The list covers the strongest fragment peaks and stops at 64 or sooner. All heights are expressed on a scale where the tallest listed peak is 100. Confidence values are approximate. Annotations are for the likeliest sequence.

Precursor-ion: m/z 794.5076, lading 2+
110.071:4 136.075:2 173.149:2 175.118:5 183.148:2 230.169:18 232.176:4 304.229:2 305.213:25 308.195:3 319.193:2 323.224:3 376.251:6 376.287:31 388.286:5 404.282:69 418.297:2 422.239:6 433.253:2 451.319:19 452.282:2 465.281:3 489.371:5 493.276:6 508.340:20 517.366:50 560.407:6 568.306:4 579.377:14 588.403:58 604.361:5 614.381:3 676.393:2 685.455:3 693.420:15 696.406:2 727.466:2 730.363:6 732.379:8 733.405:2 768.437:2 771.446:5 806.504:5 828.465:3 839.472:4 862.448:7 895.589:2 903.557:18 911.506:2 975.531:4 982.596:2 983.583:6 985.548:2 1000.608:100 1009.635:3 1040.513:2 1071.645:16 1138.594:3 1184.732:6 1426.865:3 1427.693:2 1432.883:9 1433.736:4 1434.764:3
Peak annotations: y1 +K(tmtpro) = 451.319 | y2 +G = 508.340 | y3 +A = 579.377 | y4 +N = 693.420 | y5 +L = 806.504 | y6 +P = 903.557 | y6++ = 452.282 | y7 +P = 1000.608 | y8 +A = 1071.645 | y9 +I = 1184.732 | b1 +(tmtpro)-V = 404.282 | b2 +I = 517.366 | b3 +A = 588.403 | b4 +P = 685.455 | b6 +PL = 895.589 | b7 +N = 1009.635 | y4-NH3 = 676.393 | y7-NH3 = 983.583 | a1 = 376.287 | a2 = 489.371 | a3 = 560.407 | int PPL = 308.195 | int PPLN = 422.239 | int PPLNA = 493.276 | intact tag = 305.213
Candidate peptides:
* (tmtpro)-VIAPPLNAGK(tmtpro): near certain
Stretches of unproven order: none

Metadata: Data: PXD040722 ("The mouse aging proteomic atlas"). Species of origin: Mus musculus. The sample: strain: C57BL/6J; genotype: wild type; mixed in run: ages 6, 15, 24 and 30 months. Proteolytic enzyme: trypsin. The instrument was Orbitrap Fusion Lumos.